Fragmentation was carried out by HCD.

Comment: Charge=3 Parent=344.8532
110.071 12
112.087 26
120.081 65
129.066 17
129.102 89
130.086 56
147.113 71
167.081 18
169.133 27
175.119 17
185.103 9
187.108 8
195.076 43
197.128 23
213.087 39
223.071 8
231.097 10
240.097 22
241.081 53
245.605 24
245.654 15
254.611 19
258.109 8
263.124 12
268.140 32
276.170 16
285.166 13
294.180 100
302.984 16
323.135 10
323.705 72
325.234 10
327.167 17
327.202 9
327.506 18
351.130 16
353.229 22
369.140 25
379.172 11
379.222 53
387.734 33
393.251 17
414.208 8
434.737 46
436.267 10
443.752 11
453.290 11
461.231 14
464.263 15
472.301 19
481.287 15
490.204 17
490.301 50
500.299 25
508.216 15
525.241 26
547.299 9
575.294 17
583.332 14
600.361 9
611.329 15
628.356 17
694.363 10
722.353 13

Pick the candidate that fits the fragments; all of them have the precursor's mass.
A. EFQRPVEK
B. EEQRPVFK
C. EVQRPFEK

Answer: B
Number of matched b and y ions: 1 for A, 8 for B and 1 for C.

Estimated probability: 99%
Explained peaks:
| m/z | ion |
|---|---|
| 147.113 | y1 |
| 294.180 | y2 |
| 393.251 | y3 |
| 197.128 | y3 2+ |
| 490.301 | y4 |
| 245.654 | y4 2+ |
| 323.705 | y5 2+ |
| 387.734 | y6 2+ |
| 129.102 | y1-H2O |
| 130.086 | y1-NH3 |
| 276.170 | y2-H2O |
| 379.222 | y6-NH3 2+ |
| 241.081 | b2-H2O |
| 369.140 | b3-H2O |
| 525.241 | b4-H2O |
| 263.124 | b4-H2O 2+ |
| 231.097 | a2 |
| 240.097 | int(EQ-H2O) |
| 258.109 | int(EQ) |
| 285.166 | int(QR) |
| 353.229 | int(RPV) |
| 414.208 | int(EQR) |
| 481.287 | int(QRPV) |
| 500.299 | int(RPVF) |
| 112.087 | immonium R-NH3 |
| 120.081 | immonium F |